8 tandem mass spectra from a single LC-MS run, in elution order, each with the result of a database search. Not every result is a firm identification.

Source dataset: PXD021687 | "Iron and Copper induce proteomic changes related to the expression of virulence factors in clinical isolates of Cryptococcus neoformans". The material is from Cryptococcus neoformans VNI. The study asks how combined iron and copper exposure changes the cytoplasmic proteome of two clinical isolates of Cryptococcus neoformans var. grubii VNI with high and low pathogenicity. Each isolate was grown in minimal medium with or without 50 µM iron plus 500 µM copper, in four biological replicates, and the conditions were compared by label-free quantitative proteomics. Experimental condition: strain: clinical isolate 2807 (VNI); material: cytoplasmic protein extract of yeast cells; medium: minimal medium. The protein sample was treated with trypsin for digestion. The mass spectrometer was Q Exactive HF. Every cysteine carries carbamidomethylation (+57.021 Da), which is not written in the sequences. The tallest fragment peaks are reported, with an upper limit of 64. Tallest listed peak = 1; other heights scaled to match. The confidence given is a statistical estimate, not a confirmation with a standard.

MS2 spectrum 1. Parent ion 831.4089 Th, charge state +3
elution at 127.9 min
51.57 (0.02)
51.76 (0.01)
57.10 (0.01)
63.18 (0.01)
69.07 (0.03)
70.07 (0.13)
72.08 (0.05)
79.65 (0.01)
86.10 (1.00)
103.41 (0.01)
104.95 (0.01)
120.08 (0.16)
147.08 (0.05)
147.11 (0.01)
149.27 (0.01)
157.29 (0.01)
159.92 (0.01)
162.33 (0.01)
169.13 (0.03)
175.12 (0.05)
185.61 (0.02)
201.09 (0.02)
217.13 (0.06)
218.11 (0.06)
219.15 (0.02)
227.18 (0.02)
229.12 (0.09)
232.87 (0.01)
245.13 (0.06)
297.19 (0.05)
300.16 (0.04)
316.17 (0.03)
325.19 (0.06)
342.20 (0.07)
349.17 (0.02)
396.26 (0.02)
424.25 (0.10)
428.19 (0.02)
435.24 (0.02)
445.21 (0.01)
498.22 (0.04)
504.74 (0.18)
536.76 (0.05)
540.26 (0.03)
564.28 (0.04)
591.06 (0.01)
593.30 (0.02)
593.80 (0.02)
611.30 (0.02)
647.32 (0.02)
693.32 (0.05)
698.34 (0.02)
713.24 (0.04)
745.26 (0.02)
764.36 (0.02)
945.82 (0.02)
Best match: AGPVVTDNGNFIIDAPFAEELM(+15.99)R
Probability: 90%
Theoretical neutral mass: 2491.2053 Da; Matched intensity: 78%; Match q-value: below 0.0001
Fragment ions:
51.57 (0.02) [n/a]
51.76 (0.01) [n/a]
57.10 (0.01) [n/a]
63.18 (0.01) [n/a]
69.07 (0.03) [n/a]
70.07 (0.13) [P immonium]
72.08 (0.05) [V immonium]
79.65 (0.01) [n/a]
86.10 (1.00) [L/I immonium]
103.41 (0.01) [n/a]
104.95 (0.01) [n/a]
120.08 (0.16) [F immonium]
147.08 (0.05) [n/a]
147.11 (0.01) [n/a]
149.27 (0.01) [n/a]
157.29 (0.01) [n/a]
159.92 (0.01) [n/a]
162.33 (0.01) [n/a]
169.13 (0.03) [n/a]
175.12 (0.05) [y1]
185.61 (0.02) [n/a]
201.09 (0.02) [int AE]
217.13 (0.06) [int PF-28]
218.11 (0.06) [n/a]
219.15 (0.02) [n/a]
227.18 (0.02) [int II]
229.12 (0.09) [int ID]
232.87 (0.01) [n/a]
245.13 (0.06) [int PF]
297.19 (0.05) [a4]
300.16 (0.04) [int IDA]
316.17 (0.03) [int APF]
325.19 (0.06) [b4]
342.20 (0.07) [int IID]
349.17 (0.02) [n/a]
396.26 (0.02) [a5]
424.25 (0.10) [b5]
428.19 (0.02) [n/a]
435.24 (0.02) [y3]
445.21 (0.01) [int PFAE]
498.22 (0.04) [n/a]
504.74 (0.18) [y8^2]
536.76 (0.05) [n/a]
540.26 (0.03) [y9^2]
564.28 (0.04) [y4]
591.06 (0.01) [n/a]
593.30 (0.02) [n/a]
593.80 (0.02) [n/a]
611.30 (0.02) [n/a]
647.32 (0.02) [n/a]
693.32 (0.05) [y5]
698.34 (0.02) [n/a]
713.24 (0.04) [n/a]
745.26 (0.02) [n/a]
764.36 (0.02) [y6]
945.82 (0.02) [n/a]

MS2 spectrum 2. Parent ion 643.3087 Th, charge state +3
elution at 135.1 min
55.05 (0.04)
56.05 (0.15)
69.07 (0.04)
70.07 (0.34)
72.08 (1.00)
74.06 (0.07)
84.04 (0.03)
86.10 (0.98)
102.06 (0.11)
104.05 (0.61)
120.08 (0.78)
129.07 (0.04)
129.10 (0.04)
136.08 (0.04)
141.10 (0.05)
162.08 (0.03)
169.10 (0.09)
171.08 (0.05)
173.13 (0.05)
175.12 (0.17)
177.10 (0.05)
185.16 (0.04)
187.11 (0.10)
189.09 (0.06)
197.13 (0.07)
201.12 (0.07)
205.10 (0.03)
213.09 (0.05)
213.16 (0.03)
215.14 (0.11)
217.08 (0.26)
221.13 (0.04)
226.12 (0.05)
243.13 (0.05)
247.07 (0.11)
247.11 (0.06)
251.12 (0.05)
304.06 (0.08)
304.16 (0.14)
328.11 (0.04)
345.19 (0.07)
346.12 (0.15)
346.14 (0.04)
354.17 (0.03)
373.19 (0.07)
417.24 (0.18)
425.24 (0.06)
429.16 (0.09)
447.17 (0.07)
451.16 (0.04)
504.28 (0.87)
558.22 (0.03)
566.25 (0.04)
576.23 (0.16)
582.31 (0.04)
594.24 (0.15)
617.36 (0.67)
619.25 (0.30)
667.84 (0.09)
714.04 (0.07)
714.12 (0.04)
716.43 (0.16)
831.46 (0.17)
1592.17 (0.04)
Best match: TDETFPAGFMDVISIER
Probability: 99%
Theoretical neutral mass: 1926.9033 Da; Matched intensity: 88%; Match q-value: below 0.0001
Fragment ions:
55.05 (0.04) [n/a]
56.05 (0.15) [n/a]
69.07 (0.04) [n/a]
70.07 (0.34) [P immonium]
72.08 (1.00) [V immonium]
74.06 (0.07) [a1]
84.04 (0.03) [E-18 immonium]
86.10 (0.98) [L/I immonium]
102.06 (0.11) [E immonium]
104.05 (0.61) [M immonium]
120.08 (0.78) [F immonium]
129.07 (0.04) [int AG]
129.10 (0.04) [n/a]
136.08 (0.04) [n/a]
141.10 (0.05) [int PA-28]
162.08 (0.03) [n/a]
169.10 (0.09) [int PA]
171.08 (0.05) [n/a]
173.13 (0.05) [int IS-28]
175.12 (0.17) [y1]
177.10 (0.05) [int GF-28]
185.16 (0.04) [int VI-28]
187.11 (0.10) [n/a]
189.09 (0.06) [a2]
197.13 (0.07) [n/a]
201.12 (0.07) [int IS]
205.10 (0.03) [int GF]
213.09 (0.05) [n/a]
213.16 (0.03) [int VI]
215.14 (0.11) [int IE-28]
217.08 (0.26) [b2]
221.13 (0.04) [n/a]
226.12 (0.05) [int PAG]
243.13 (0.05) [int IE]
247.07 (0.11) [int MD]
247.11 (0.06) [n/a]
251.12 (0.05) [n/a]
304.06 (0.08) [n/a]
304.16 (0.14) [y2]
328.11 (0.04) [b3-18]
345.19 (0.07) [n/a]
346.12 (0.15) [b3]
346.14 (0.04) [int MDV]
354.17 (0.03) [n/a]
373.19 (0.07) [int FPAG]
417.24 (0.18) [y3]
425.24 (0.06) [n/a]
429.16 (0.09) [b4-18]
447.17 (0.07) [b4]
451.16 (0.04) [int GFMD]
504.28 (0.87) [y4]
558.22 (0.03) [n/a]
566.25 (0.04) [a5]
576.23 (0.16) [b5-18]
582.31 (0.04) [n/a]
594.24 (0.15) [b5]
617.36 (0.67) [y5]
619.25 (0.30) [int PAGFMD]
667.84 (0.09) [y12^2]
714.04 (0.07) [n/a]
714.12 (0.04) [n/a]
716.43 (0.16) [y6]
831.46 (0.17) [y7]
1592.17 (0.04) [n/a]

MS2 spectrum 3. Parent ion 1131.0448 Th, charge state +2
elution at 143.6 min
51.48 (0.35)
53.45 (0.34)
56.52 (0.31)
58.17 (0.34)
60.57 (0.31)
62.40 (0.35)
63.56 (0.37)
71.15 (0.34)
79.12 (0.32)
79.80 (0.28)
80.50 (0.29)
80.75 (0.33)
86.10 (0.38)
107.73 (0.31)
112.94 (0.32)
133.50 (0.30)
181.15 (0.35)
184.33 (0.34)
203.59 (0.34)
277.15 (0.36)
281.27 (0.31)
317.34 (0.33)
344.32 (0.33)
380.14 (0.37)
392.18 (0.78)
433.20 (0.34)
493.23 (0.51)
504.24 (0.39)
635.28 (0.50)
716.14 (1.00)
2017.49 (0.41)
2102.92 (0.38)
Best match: LYDTYGFPVDLTQIMAEER
Probability: 90%
Theoretical neutral mass: 2260.0722 Da; Matched intensity: 30%; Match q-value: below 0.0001
Fragment ions:
51.48 (0.35) [n/a]
53.45 (0.34) [n/a]
56.52 (0.31) [n/a]
58.17 (0.34) [n/a]
60.57 (0.31) [n/a]
62.40 (0.35) [n/a]
63.56 (0.37) [n/a]
71.15 (0.34) [n/a]
79.12 (0.32) [n/a]
79.80 (0.28) [n/a]
80.50 (0.29) [n/a]
80.75 (0.33) [n/a]
86.10 (0.38) [L/I immonium]
107.73 (0.31) [n/a]
112.94 (0.32) [n/a]
133.50 (0.30) [n/a]
181.15 (0.35) [n/a]
184.33 (0.34) [n/a]
203.59 (0.34) [n/a]
277.15 (0.36) [b2]
281.27 (0.31) [n/a]
317.34 (0.33) [n/a]
344.32 (0.33) [n/a]
380.14 (0.37) [int YDT]
392.18 (0.78) [b3]
433.20 (0.34) [y3]
493.23 (0.51) [b4]
504.24 (0.39) [y4]
635.28 (0.50) [y5]
716.14 (1.00) [n/a]
2017.49 (0.41) [n/a]
2102.92 (0.38) [n/a]

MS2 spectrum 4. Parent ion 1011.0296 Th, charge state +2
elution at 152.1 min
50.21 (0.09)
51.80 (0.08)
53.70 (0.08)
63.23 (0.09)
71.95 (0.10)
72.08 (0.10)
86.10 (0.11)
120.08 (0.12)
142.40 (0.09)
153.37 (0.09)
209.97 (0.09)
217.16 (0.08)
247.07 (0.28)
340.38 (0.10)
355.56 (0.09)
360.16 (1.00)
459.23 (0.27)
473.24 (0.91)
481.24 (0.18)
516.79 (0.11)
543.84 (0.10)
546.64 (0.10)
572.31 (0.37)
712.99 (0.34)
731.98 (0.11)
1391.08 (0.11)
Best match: DMIIVPEMIGSVVGVYNGK
Probability: 90%
Theoretical neutral mass: 2020.0373 Da; Matched intensity: 57%; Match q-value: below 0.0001
Fragment ions:
50.21 (0.09) [n/a]
51.80 (0.08) [n/a]
53.70 (0.08) [n/a]
63.23 (0.09) [n/a]
71.95 (0.10) [n/a]
72.08 (0.10) [V immonium]
86.10 (0.11) [L/I immonium]
120.08 (0.12) [n/a]
142.40 (0.09) [n/a]
153.37 (0.09) [n/a]
209.97 (0.09) [n/a]
217.16 (0.08) [n/a]
247.07 (0.28) [b2]
340.38 (0.10) [n/a]
355.56 (0.09) [n/a]
360.16 (1.00) [b3]
459.23 (0.27) [n/a]
473.24 (0.91) [b4]
481.24 (0.18) [y4]
516.79 (0.11) [n/a]
543.84 (0.10) [n/a]
546.64 (0.10) [n/a]
572.31 (0.37) [b5]
712.99 (0.34) [n/a]
731.98 (0.11) [n/a]
1391.08 (0.11) [n/a]

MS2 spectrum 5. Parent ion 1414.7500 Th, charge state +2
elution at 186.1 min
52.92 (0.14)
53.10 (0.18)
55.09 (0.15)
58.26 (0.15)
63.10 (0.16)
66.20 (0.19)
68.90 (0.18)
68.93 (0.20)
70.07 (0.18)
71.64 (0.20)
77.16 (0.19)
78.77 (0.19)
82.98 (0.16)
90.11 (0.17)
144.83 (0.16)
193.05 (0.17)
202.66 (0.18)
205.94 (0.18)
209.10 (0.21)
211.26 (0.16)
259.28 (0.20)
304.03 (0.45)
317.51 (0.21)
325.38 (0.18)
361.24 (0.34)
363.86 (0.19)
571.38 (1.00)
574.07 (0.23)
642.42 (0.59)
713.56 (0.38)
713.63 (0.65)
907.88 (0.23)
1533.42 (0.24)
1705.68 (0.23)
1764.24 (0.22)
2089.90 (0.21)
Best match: GTIIMNLLSDAAQSQTWNEIAPLITK
Probability: 60%
Fragment ions:
52.92 (0.14) [n/a]
53.10 (0.18) [n/a]
55.09 (0.15) [n/a]
58.26 (0.15) [n/a]
63.10 (0.16) [n/a]
66.20 (0.19) [n/a]
68.90 (0.18) [n/a]
68.93 (0.20) [n/a]
70.07 (0.18) [P immonium]
71.64 (0.20) [n/a]
77.16 (0.19) [n/a]
78.77 (0.19) [n/a]
82.98 (0.16) [n/a]
90.11 (0.17) [n/a]
144.83 (0.16) [n/a]
193.05 (0.17) [n/a]
202.66 (0.18) [n/a]
205.94 (0.18) [n/a]
209.10 (0.21) [n/a]
211.26 (0.16) [n/a]
259.28 (0.20) [n/a]
304.03 (0.45) [n/a]
317.51 (0.21) [n/a]
325.38 (0.18) [n/a]
361.24 (0.34) [y3]
363.86 (0.19) [n/a]
571.38 (1.00) [y5]
574.07 (0.23) [n/a]
642.42 (0.59) [y6]
713.56 (0.38) [n/a]
713.63 (0.65) [n/a]
907.88 (0.23) [n/a]
1533.42 (0.24) [n/a]
1705.68 (0.23) [n/a]
1764.24 (0.22) [n/a]
2089.90 (0.21) [n/a]

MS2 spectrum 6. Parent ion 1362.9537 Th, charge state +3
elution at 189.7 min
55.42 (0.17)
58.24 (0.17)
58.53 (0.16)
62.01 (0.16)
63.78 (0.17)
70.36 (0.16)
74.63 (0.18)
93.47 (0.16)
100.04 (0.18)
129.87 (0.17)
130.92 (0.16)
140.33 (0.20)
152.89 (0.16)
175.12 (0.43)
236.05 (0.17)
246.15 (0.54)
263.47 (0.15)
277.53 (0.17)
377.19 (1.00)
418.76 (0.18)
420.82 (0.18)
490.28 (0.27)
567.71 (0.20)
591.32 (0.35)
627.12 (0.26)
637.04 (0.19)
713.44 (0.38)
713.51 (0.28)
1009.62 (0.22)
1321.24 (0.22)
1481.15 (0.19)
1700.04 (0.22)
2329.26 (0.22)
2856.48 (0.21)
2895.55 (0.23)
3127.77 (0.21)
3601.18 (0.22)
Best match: SLGQNPTQAELEDMINEVDADGNNSIDFAEFMTLMAR
Probability: 60%
Fragment ions:
55.42 (0.17) [n/a]
58.24 (0.17) [n/a]
58.53 (0.16) [n/a]
62.01 (0.16) [n/a]
63.78 (0.17) [n/a]
70.36 (0.16) [n/a]
74.63 (0.18) [n/a]
93.47 (0.16) [n/a]
100.04 (0.18) [n/a]
129.87 (0.17) [n/a]
130.92 (0.16) [n/a]
140.33 (0.20) [n/a]
152.89 (0.16) [n/a]
175.12 (0.43) [y1]
236.05 (0.17) [n/a]
246.15 (0.54) [y2]
263.47 (0.15) [n/a]
277.53 (0.17) [n/a]
377.19 (1.00) [y3]
418.76 (0.18) [n/a]
420.82 (0.18) [n/a]
490.28 (0.27) [y4]
567.71 (0.20) [n/a]
591.32 (0.35) [y5]
627.12 (0.26) [n/a]
637.04 (0.19) [n/a]
713.44 (0.38) [n/a]
713.51 (0.28) [n/a]
1009.62 (0.22) [n/a]
1321.24 (0.22) [n/a]
1481.15 (0.19) [n/a]
1700.04 (0.22) [n/a]
2329.26 (0.22) [n/a]
2856.48 (0.21) [n/a]
2895.55 (0.23) [n/a]
3127.77 (0.21) [n/a]
3601.18 (0.22) [n/a]

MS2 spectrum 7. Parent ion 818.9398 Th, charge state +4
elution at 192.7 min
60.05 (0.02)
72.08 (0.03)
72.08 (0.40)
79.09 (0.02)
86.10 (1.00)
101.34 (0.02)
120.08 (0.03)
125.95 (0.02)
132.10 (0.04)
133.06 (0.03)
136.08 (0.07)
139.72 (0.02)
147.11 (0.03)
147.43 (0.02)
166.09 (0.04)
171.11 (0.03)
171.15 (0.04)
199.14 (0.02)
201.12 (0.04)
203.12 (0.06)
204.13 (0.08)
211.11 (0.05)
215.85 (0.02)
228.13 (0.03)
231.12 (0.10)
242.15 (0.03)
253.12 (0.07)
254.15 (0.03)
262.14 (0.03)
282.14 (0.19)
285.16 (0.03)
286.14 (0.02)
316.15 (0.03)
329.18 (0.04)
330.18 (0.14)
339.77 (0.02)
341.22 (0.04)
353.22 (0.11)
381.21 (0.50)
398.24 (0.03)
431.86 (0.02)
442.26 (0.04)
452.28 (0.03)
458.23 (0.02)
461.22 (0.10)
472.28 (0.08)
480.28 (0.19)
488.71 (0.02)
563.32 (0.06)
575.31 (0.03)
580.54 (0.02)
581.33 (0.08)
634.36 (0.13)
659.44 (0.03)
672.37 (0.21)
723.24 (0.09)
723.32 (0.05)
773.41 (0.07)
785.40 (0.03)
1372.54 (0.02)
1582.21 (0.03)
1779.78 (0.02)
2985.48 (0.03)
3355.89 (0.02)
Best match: VMVMPNLYGDILSDLSAGLIGGLGLTPSGNIGK
Probability: 90%
Theoretical neutral mass: 3271.7196 Da; Matched intensity: 53%; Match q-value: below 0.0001
Fragment ions:
60.05 (0.02) [S immonium]
72.08 (0.03) [n/a]
72.08 (0.40) [V immonium]
79.09 (0.02) [n/a]
86.10 (1.00) [L/I immonium]
101.34 (0.02) [n/a]
120.08 (0.03) [n/a]
125.95 (0.02) [n/a]
132.10 (0.04) [n/a]
133.06 (0.03) [n/a]
136.08 (0.07) [Y immonium]
139.72 (0.02) [n/a]
147.11 (0.03) [y1]
147.43 (0.02) [n/a]
166.09 (0.04) [n/a]
171.11 (0.03) [int GL]
171.15 (0.04) [n/a]
199.14 (0.02) [n/a]
201.12 (0.04) [int LS]
203.12 (0.06) [a2]
204.13 (0.08) [y2]
211.11 (0.05) [n/a]
215.85 (0.02) [n/a]
228.13 (0.03) [int NL]
231.12 (0.10) [b2]
242.15 (0.03) [int AGL]
253.12 (0.07) [n/a]
254.15 (0.03) [n/a]
262.14 (0.03) [n/a]
282.14 (0.19) [n/a]
285.16 (0.03) [int GNI]
286.14 (0.02) [int GDI]
316.15 (0.03) [int LSD]
329.18 (0.04) [int LSAG]
330.18 (0.14) [b3]
339.77 (0.02) [n/a]
341.22 (0.04) [int GLIG]
353.22 (0.11) [n/a]
381.21 (0.50) [n/a]
398.24 (0.03) [n/a]
431.86 (0.02) [n/a]
442.26 (0.04) [n/a]
452.28 (0.03) [n/a]
458.23 (0.02) [n/a]
461.22 (0.10) [b4]
472.28 (0.08) [n/a]
480.28 (0.19) [n/a]
488.71 (0.02) [n/a]
563.32 (0.06) [n/a]
575.31 (0.03) [y6]
580.54 (0.02) [n/a]
581.33 (0.08) [n/a]
634.36 (0.13) [n/a]
659.44 (0.03) [n/a]
672.37 (0.21) [y7]
723.24 (0.09) [n/a]
723.32 (0.05) [n/a]
773.41 (0.07) [y8]
785.40 (0.03) [b7]
1372.54 (0.02) [n/a]
1582.21 (0.03) [n/a]
1779.78 (0.02) [n/a]
2985.48 (0.03) [n/a]
3355.89 (0.02) [n/a]

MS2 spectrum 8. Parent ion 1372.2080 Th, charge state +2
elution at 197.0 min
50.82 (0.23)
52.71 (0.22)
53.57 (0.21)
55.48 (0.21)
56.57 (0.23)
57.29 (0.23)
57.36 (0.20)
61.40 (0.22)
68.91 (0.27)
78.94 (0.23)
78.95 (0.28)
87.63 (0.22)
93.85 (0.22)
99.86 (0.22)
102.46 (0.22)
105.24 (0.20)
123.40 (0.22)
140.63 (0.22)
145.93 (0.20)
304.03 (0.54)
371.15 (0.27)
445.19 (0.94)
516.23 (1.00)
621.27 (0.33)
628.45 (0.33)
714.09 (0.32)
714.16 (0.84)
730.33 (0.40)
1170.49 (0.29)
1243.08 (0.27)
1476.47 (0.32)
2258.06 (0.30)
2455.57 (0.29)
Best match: (+42.01)-SSDLADVGLIGLAVMGQNLILNMNDK
Probability: 60%
Fragment ions:
50.82 (0.23) [n/a]
52.71 (0.22) [n/a]
53.57 (0.21) [n/a]
55.48 (0.21) [n/a]
56.57 (0.23) [n/a]
57.29 (0.23) [n/a]
57.36 (0.20) [n/a]
61.40 (0.22) [n/a]
68.91 (0.27) [n/a]
78.94 (0.23) [n/a]
78.95 (0.28) [n/a]
87.63 (0.22) [n/a]
93.85 (0.22) [n/a]
99.86 (0.22) [n/a]
102.46 (0.22) [n/a]
105.24 (0.20) [n/a]
123.40 (0.22) [n/a]
140.63 (0.22) [n/a]
145.93 (0.20) [n/a]
304.03 (0.54) [n/a]
371.15 (0.27) [n/a]
445.19 (0.94) [b4]
516.23 (1.00) [b5]
621.27 (0.33) [y5]
628.45 (0.33) [n/a]
714.09 (0.32) [n/a]
714.16 (0.84) [n/a]
730.33 (0.40) [b7]
1170.49 (0.29) [n/a]
1243.08 (0.27) [n/a]
1476.47 (0.32) [n/a]
2258.06 (0.30) [n/a]
2455.57 (0.29) [n/a]